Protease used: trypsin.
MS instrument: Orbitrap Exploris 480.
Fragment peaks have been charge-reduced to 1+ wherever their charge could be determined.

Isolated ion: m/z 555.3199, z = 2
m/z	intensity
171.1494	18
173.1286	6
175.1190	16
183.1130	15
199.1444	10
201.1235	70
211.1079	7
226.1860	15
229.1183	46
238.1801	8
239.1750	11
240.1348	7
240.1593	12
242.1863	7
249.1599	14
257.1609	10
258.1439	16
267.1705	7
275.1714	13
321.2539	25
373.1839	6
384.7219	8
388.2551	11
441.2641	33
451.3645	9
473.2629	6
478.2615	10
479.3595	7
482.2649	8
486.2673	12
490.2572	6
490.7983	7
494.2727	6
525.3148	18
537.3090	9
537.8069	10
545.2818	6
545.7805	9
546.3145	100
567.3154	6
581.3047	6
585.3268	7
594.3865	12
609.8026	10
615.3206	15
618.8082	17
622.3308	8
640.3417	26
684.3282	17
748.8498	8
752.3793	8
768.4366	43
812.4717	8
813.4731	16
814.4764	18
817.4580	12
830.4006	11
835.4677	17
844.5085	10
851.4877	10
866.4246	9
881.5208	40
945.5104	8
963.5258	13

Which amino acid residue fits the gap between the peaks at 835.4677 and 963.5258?
Spacing 128.0581 -> glutamine (Q), residue mass 128.0586.

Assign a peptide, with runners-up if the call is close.
EVIKDHLQK (very high)

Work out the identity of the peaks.
a2 at 201.1235, b2-H2O at 211.1079, b2 at 229.1183, IK internal at 242.1863, y2-H2O at 257.1609, y2-NH3 at 258.1439, y2 at 275.1714, y6++ at 384.7219, y3 at 388.2551, y7++ at 441.2641, b8-H2O++ at 473.2629, b8++ at 482.2649, y8++ at 490.7983, IKDH internal at 494.2727, y4 at 525.3148, p-H2O++ at 546.3145, b5-H2O at 567.3154, b5 at 585.3268, y5-H2O at 622.3308, y5 at 640.3417, y6 at 768.4366, b7-H2O at 817.4580, b7 at 835.4677, y7 at 881.5208, b8-H2O at 945.5104, b8 at 963.5258

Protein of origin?
Serine-protein kinase ATM (ATM, Q13315), residues 394 to 402.

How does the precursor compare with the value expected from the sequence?
We calculate m/z 555.3193, so the error is +1.1 ppm.

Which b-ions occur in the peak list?
b2, b5, b7 and b8.

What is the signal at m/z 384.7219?
You are looking at y6++ at m/z 384.7219, which corresponds to the last 6 residues (KDHLQK), charge 2+.